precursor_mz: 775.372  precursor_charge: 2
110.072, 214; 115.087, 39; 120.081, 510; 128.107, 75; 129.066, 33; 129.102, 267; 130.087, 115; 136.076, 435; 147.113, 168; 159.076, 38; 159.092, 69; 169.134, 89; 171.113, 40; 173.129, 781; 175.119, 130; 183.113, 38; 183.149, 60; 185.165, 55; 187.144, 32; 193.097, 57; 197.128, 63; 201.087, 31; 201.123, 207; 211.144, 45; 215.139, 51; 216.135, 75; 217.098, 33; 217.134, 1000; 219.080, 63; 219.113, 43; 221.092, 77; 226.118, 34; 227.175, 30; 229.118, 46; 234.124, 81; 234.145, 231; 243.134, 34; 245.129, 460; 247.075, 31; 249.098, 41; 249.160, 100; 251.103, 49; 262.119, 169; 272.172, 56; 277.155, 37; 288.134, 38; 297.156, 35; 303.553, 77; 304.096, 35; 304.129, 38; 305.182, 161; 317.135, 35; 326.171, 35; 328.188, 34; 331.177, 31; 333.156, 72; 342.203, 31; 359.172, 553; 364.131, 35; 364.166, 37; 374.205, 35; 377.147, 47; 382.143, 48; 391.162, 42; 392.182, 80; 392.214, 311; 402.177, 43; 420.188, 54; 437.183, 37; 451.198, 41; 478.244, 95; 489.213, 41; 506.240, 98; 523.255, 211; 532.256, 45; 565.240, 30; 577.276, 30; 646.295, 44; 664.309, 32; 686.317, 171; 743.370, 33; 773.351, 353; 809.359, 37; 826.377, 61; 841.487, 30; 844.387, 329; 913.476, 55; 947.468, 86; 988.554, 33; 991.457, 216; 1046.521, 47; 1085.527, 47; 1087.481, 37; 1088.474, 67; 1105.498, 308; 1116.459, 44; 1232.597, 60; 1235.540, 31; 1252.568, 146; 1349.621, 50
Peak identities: 147.113 y1+; 234.145 y2+; 305.182 y3+; 392.214 y4+; 523.255 y5+; 686.317 y6+; 773.351 y7+; 844.387 y8+; 991.457 y9+; 1105.498 y10+; 1252.568 y11+; 1349.621 y12+; 201.123 b2+; 129.102 y1-H2O+; 130.087 y1-NH3+; 216.135 y2-H2O+; 374.205 y4-H2O+; 826.377 y8-H2O+; 1087.481 y10-H2O+; 1088.474 y10-NH3+; 1235.540 y11-NH3+; 183.113 b2-H2O+; 173.129 a2+; 159.076 int. AS; 183.149 int. IP-CO; 211.144 int. IP; 217.134 int. PF-CO; 219.080 int. MS; 219.113 int. FA; 234.124 int. FN-CO; 245.129 int. PF; 251.103 int. SY; 262.119 int. FN; 333.156 int. NFA; 359.172 int. PFN; 364.131 int. SYM-H2O; 377.147 int. MSAS; 382.143 int. SYM; 420.188 int. NFAS; 506.240 int. PFNF; 577.276 int. PFNFA; 664.309 int. PFNFAS; 120.081 F immonium; 136.076 Y immonium
Matches:
1. SIPFNFASYMSASK (firm, 99%)
Modified residues: none
Chemical formula: C71H104N16O21S
Calculated mass: 1548.7283 Da
Intensity explained: 74%
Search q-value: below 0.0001
Order taken from the database: S1-I2

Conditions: The sample originates from Staphylococcus aureus. Recorded for this sample: strain: SA191REV (sequence type 239); material: cells; medium: LB. Peptides were produced with trypsin as the protease. Tandem mass spectra were obtained on Q Exactive HF.